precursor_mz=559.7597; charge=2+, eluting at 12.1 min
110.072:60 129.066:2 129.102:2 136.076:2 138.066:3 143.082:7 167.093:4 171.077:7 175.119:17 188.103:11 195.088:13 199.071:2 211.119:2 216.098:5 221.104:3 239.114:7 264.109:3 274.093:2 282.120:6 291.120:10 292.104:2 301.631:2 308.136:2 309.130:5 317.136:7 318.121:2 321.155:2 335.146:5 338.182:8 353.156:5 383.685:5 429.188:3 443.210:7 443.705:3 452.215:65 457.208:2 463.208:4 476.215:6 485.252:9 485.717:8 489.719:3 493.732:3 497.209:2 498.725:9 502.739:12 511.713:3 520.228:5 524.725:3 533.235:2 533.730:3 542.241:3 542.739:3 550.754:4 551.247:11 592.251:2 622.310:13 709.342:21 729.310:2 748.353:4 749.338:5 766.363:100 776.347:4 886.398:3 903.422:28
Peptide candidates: {"NTHGSHFYR": "firm"}
Modifications: none
Formula: C49H67N17O14
Calculated mass: 1117.5053 Da
Precursor error: -0.4 ppm
Bond coverage: 8 of 8
Measured neutral mass: 1117.505 Da
Interpreted peaks: 175.119 y1, 338.182 y2, 485.252 y3, 622.310 y4, 709.342 y5, 766.363 y6, 383.685 y6 2+, 903.422 y7, 452.215 y7 2+, 502.739 y8 2+, 216.098 b2, 353.156 b3, 497.209 b5, 321.155 y2-NH3, 748.353 y6-H2O, 749.338 y6-NH3, 886.398 y7-NH3, 443.210 y7-H2O 2+, 443.705 y7-NH3 2+, 493.732 y8-H2O 2+, 199.071 b2-NH3, 335.146 b3-H2O, 188.103 a2, 550.754 precursor-H2O 2+, 551.247 precursor-NH3 2+, 167.093 internal HG-CO, 195.088 internal HG, 211.119 internal TH-CO, 221.104 internal TH-H2O, 239.114 internal TH, 264.109 internal HGS-H2O, 282.120 internal HGS, 429.188 internal GSHF, 110.072 immonium H, 136.076 immonium Y

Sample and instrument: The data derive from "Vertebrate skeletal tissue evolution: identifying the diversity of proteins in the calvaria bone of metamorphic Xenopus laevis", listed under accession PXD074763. The material is from Xenopus laevis. Stage NF60 calvaria cleaned with collagenase/trypsin and dried, chondroitinase-treated, then extracted sequentially with 4 M guanidine (E1) and 0.5 M EDTA (E2). SP3 cleanup and trypsin digestion, reversed-phase nanoLC on UltiMate 3000 with Q Exactive HF-X, HCD. Sample details: material: calvaria bone (frontoparietal); time: stage NF60 (metamorphic tadpole). Digestion protease: trypsin. Acquisition details: instrument Q Exactive HF-X, fragmentation HCD.